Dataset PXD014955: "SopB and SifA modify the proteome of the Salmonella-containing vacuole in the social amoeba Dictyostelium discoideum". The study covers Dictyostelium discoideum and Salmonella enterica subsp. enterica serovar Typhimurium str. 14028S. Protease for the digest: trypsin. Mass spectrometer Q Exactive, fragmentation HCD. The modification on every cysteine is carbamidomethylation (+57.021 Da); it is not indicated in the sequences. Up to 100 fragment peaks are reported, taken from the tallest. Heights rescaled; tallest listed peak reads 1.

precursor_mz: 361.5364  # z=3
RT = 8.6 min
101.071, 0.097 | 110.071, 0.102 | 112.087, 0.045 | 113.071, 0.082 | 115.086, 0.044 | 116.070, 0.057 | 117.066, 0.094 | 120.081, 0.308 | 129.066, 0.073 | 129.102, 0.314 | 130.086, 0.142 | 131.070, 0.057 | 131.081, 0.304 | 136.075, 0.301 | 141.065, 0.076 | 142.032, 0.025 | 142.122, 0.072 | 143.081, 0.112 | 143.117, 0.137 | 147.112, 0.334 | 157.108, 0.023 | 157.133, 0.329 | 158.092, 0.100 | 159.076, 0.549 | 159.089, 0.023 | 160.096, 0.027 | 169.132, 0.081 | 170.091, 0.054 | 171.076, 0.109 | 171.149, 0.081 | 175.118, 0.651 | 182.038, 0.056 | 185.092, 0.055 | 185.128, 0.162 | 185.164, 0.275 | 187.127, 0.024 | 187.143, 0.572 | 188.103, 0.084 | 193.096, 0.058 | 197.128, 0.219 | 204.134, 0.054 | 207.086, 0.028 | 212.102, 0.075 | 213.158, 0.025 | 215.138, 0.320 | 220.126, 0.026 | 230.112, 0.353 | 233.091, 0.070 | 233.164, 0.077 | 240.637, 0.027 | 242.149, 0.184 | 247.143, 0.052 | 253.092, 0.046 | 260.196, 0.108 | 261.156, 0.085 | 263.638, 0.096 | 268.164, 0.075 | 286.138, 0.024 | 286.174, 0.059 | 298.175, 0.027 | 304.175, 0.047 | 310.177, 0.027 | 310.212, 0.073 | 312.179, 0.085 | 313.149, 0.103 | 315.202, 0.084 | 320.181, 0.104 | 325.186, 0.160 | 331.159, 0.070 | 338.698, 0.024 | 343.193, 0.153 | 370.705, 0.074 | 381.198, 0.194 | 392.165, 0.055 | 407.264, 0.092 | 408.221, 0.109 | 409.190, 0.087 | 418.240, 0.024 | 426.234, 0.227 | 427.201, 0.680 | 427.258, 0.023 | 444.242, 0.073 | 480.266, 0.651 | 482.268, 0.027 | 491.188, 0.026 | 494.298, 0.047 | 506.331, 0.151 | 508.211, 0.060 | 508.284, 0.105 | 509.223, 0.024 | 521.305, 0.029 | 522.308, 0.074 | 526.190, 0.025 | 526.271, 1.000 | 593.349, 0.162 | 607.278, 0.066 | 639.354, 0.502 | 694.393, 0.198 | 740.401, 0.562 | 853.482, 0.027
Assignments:
mz,ion
175.118,y1
312.179,y2
427.201,y3
526.271,y4
263.638,y4^2
639.354,y5
320.181,y5^2
740.401,y6
370.705,y6^2
853.482,y7
159.076,b2
230.112,b3
343.193,b4
444.242,b5
157.108,y1-H2O
158.092,y1-NH3
409.190,y3-H2O
418.240,y7-H2O^2
482.268,y9-H2O^2
141.065,b2-H2O
212.102,b3-H2O
325.186,b4-H2O
426.234,b5-H2O
131.081,a2
315.202,a4
101.071,int(GA-CO)
129.066,int(GA)
157.133,int(AL-CO)
185.128,int(AL)
185.164,int(IV-CO)
187.143,int(LT-CO)
197.128,int(LT-H2O)
213.158,int(IV)
215.138,int(LT)
242.149,int(GAL)
253.092,int(S[Formyl]H)
268.164,int(ALT-H2O)
286.174,int(ALT)
110.071,imm(H)
112.087,imm(R-NH3)
Hits:
#1 TGALTIVS[Formyl]HR (confidence 90%)
Molecular formula: C46H79N15O15
Monoisotopic mass: 1081.5880 Da
Mass error: -0.6 ppm
Share of listed intensity explained: 60%
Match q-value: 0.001
Protein: Aspartate aminotransferase, cytoplasmic (aatB, Q54SF7)
Residues: 293-302
Taxon: Dictyostelium discoideum
Precursor neutral mass: 1081.587 Da